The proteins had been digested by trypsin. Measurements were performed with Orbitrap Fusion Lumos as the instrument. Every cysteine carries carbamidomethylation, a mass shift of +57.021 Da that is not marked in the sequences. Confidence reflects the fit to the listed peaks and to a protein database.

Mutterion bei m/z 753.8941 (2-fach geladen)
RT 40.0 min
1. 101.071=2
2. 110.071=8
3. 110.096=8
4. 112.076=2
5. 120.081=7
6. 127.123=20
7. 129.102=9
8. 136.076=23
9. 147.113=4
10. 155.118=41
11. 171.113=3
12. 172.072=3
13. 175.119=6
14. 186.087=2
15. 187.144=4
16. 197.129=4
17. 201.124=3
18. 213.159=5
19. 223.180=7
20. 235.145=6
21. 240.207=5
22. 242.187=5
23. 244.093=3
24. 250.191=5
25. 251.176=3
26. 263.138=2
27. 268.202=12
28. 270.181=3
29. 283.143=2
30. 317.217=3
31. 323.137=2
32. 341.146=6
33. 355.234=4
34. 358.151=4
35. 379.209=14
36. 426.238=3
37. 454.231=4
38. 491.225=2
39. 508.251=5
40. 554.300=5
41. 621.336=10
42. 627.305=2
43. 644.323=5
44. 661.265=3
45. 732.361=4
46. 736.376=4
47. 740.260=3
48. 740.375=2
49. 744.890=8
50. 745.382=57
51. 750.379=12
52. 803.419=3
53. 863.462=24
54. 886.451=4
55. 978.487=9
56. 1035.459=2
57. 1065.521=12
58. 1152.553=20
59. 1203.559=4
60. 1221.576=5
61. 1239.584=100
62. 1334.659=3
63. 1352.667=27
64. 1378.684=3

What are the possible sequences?
[Delta:H(2)C(2)]-KLSSSDIEIEGFR
Assignment confidence: probable, 90%
Not ruled out: none in contention

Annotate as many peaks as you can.
175.119 is y1, 379.209 is y3, 508.251 is y4, 621.336 is y5, 750.379 is y6, 863.462 is y7, 978.487 is y8, 1065.521 is y9, 1152.553 is y10, 1239.584 is y11, 1352.667 is y12, 155.118 is b1, 268.202 is b2, 355.234 is b3, 644.323 is b6, 886.451 is b8, 491.225 is y4-NH3, 732.361 is y6-H2O, 1221.576 is y11-H2O, 1334.659 is y12-H2O, 250.191 is b2-H2O, 251.176 is b2-NH3, 627.305 is b6-NH3, 127.123 is a1, 240.207 is a2, 744.890 is p-H2O^2, 745.382 is p-NH3^2, 201.124 is internal LS, 120.081 is imm. F